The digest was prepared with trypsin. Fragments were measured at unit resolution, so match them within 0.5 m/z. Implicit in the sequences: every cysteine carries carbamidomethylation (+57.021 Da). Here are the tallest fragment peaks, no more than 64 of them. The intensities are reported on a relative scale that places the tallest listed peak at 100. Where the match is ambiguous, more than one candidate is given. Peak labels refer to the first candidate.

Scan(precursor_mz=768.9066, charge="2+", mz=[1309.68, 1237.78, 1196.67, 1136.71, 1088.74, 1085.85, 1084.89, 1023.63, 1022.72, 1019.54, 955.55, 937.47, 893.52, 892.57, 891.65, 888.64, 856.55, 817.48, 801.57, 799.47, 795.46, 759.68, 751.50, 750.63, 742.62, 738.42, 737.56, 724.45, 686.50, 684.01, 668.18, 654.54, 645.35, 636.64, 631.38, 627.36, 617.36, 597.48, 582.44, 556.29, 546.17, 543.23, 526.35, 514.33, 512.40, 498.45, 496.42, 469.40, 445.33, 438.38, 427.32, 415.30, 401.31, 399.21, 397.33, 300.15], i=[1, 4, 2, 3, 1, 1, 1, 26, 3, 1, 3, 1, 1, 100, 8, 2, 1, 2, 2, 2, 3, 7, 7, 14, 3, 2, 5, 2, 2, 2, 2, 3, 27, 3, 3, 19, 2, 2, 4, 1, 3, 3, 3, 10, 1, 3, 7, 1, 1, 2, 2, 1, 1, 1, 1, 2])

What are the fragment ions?
582.44 → y(5)
795.46 → y(8) +GGV
892.57 → y(9) +P
1023.63 → y(10) +M
1136.71 → y(11) +L
1237.78 → y(12) +T
684.01 → y(13)²⁺ +E
514.33 → b(5)
645.35 → b(6) +M
742.62 → b(7) +P
799.47 → b(8) +G
856.55 → b(9) +G
955.55 → b(10) +V
496.42 → b(5)-H2O
627.36 → b(6)-H2O
724.45 → b(7)-H2O
617.36 → a(6)
893.52 → y(9) iso1

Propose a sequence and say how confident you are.
VAETLMPGGVNSPVR(+10)
Conf.: almost certain, 99%

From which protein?
Glutamate-1-semialdehyde 2,1-aminomutase 1 (hemL1, A6QHK1), residues 12 to 26.

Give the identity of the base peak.
The m/z 892.57 peak is y(9), meaning the last 9 residues (PGGVNSPVR), charge 1+.